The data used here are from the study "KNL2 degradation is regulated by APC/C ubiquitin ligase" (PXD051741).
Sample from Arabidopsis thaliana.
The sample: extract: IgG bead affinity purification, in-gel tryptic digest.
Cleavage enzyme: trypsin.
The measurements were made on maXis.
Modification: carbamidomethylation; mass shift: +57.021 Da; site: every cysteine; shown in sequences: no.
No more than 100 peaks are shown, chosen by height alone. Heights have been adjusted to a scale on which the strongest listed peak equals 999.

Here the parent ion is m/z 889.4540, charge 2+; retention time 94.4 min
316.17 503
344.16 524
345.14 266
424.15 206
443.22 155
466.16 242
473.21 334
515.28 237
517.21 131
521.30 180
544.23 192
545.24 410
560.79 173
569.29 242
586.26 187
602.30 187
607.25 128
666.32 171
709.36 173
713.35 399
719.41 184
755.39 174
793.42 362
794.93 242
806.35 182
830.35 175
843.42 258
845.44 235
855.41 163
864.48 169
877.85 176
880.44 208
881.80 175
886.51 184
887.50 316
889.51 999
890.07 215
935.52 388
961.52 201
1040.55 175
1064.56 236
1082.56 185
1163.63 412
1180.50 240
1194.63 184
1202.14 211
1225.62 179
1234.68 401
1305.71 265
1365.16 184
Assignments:
521.30,y4
864.48,y7 +TLE
935.52,y8 +A
1064.56,y9 +E
1163.63,y10 +V
1234.68,y11 +A
1305.71,y12 +A
344.16,b3 +(ac)-MGL
473.21,b4 +E
544.23,b5 +A
709.36,y13-NH3++
316.17,a3
880.44,parent-H2O++
Proposed peptide: (ac)-MGLEAAVEATLEFLNK, probability 0.90
Modified residues: acetylation on the N-terminus
Chemical formula: C79H128N18O26S
Mass error: -1.9 ppm
Bond coverage: 8 of 15
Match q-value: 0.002
Neutral mass: 1776.893 Da
Residues the ladder does not order: M1-L3, T10-E12, F13-K16